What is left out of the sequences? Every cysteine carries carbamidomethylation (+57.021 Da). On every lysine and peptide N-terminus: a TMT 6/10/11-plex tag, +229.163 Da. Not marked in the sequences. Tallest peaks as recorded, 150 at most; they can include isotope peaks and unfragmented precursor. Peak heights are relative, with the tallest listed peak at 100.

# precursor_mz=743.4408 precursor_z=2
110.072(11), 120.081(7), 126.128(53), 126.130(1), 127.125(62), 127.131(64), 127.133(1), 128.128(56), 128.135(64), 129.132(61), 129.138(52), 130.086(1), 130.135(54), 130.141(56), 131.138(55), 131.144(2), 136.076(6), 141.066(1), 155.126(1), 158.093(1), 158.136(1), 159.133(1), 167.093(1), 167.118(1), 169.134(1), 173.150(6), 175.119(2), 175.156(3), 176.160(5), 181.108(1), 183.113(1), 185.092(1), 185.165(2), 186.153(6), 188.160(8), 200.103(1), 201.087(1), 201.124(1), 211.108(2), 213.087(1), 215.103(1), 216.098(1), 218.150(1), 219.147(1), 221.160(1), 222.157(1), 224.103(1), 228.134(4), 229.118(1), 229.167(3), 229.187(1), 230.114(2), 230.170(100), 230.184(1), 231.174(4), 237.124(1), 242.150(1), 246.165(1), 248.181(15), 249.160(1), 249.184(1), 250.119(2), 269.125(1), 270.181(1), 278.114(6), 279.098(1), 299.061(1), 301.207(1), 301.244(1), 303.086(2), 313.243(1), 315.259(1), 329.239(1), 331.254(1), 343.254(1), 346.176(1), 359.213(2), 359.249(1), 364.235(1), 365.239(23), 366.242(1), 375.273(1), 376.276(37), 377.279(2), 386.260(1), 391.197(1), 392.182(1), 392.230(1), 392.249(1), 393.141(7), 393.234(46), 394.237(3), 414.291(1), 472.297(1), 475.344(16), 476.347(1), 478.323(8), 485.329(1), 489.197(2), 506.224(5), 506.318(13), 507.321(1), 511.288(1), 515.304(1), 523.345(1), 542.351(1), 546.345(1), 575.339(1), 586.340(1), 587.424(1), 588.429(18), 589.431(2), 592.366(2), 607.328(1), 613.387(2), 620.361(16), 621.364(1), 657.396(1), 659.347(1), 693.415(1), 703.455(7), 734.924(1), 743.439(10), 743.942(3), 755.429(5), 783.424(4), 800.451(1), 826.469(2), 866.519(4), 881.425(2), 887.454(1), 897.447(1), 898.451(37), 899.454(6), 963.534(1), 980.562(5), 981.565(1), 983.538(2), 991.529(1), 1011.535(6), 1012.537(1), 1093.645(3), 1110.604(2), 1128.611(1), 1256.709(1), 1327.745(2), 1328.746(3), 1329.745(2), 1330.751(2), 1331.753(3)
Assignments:
y1 +K	376.28
y2 +V	475.34
y3 +I	588.43
y4 +D	703.46
y5 +Y	866.52
y6 +N	980.56
y7 +I	1093.65
b1 +Y	393.23
b2 +I	506.32
b3 +N	620.36
b4 +Y	783.42
b5 +D	898.45
b6 +I	1011.54
b7 +V	1110.60
y1-17	359.25
y6-17	963.53
b5-17	881.43
a1	365.24
a2	478.32
a3	592.37
a4	755.43
a6	983.54
p-17(2+)	734.92
p(2+)	743.44
internal DI-28	201.12
internal IN	228.13
internal DI	229.12
internal NY-28	250.12
internal NY	278.11
internal YD	279.10
internal INY	391.20
internal YDI	392.18
internal NYD	393.14
internal INYD	506.22
imm(Y)	136.08
whole tag	230.17
reporter ion	126.13
reporter ion	126.13
reporter ion	127.13
reporter ion	127.13
reporter ion	127.13
reporter ion	128.13
reporter ion	128.14
reporter ion	129.13
reporter ion	129.14
reporter ion	130.14
reporter ion	130.14
reporter ion	131.14
reporter ion	131.14
whole tag+i	231.17
a1+i	366.24
y1+i	377.28
b1+i	394.24
y2+i	476.35
b2+i	507.32
y3+i	589.43
b3+i	621.36
p(2+)+i	743.94
b5+i	899.45
y6+i	981.57
b6+i	1012.54
Putative peptide: YINYDIVK 99%
Modifications: only the fixed ones | Formula: C65[13C]8H114N12[15N]2O18 | Precursor error: +1.7 ppm | Matched intensity: 86% | Bonds covered: 7 of 7 | Protein's organism: Plasmodium falciparum | Precursor neutral mass: 1484.867 Da | Residues whose order the peaks leave open: none

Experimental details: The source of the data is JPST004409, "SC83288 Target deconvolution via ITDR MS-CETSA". Source organism: Plasmodium falciparum. Sample conditions: run type: fraction series; material: live cells; treatment: SC83288 dose series and vehicle (DMSO); thermal challenge temperature: 37 °C; TMT channels: 10-point SC83288 concentration range and DMSO; fraction: 8. Protease used: trypsin. The fragmentation method was HCD, and the measurements were made on Q Exactive.